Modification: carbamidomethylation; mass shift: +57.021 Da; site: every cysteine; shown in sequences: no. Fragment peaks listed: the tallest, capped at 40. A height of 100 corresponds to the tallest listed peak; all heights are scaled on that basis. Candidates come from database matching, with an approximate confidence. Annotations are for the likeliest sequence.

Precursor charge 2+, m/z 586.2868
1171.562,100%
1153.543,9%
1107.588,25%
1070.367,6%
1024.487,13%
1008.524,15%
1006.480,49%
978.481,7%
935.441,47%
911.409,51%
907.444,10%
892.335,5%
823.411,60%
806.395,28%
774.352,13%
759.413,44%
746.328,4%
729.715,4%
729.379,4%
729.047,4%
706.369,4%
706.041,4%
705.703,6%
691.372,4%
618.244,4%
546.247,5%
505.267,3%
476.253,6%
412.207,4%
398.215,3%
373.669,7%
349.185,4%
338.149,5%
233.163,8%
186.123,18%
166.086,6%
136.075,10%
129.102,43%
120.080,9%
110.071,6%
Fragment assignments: 166.086 [y1 +F] | 618.244 [y5] | 774.352 [y6 +R] | 911.409 [y7 +H] | 1024.487 [y8 +L] | 398.215 [b3 +FLH] | 691.372 [b5 +RH] | 806.395 [b6 +D] | 935.441 [b7 +E] | 1006.480 [b8 +A] | 233.163 [a2] | 907.444 [a7] | 978.481 [a8] | 1171.562 [precursor] | 546.247 [internal-HRHD] | 110.071 [imm H] | 120.080 [imm F]
Match: FLHRHDEAF (confidence 0.60); or FIHRHDEAF (confidence 0.35)
Mass alone cannot separate the I and L versions.

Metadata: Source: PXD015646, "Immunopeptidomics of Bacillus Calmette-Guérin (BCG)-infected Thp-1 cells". The sample: organism: Homo sapiens infected with Mycobacterium bovis BCG; strain: THP-1; material: macrophage-like cells (PMA-differentiated); treatment: infection with BCG-GFP; extract: HLA class I-bound peptides (W6/32 immunoprecipitation); fraction: pooled odd HPLC fractions. Measurement was carried out with no protease digestion. Mass spectrometer: Orbitrap Fusion Lumos.